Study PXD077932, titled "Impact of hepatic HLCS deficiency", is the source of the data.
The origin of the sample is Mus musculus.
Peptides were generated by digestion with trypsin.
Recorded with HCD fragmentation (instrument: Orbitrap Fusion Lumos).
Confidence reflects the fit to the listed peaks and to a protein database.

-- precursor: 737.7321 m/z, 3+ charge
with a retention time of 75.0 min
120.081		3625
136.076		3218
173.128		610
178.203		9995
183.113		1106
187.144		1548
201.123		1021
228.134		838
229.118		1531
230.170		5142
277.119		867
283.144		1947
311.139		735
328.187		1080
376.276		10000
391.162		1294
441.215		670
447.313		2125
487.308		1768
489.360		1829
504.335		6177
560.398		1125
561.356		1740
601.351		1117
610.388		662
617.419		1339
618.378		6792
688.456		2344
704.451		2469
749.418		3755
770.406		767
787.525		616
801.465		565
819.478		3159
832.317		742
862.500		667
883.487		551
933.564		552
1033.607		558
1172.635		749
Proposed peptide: LDVFENISLM[+15.9949]TLDSLQK[+229.1629]
Match probability: 0.99
Next best: none
Modifications: oxidation on M10 and a TMT 6/10/11-plex tag on K17
Formula: C95[13C]4H164N21[15N]O32S
Calculated mass: 2210.1707 Da
Explained intensity: 45%
Backbone bonds with an ion: 8 of 16
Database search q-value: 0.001
Neutral mass: 2210.174 Da
Assigned peaks:
376.276,y1
504.335,y2
617.419,y3
704.451,y4
819.478,y5
1033.607,y7
229.118,b2
328.187,b3
487.308,y2-NH3
801.465,y5-H2O
201.123,a2
391.162,FEN internal
120.081,imm. F
230.170,cleaved tag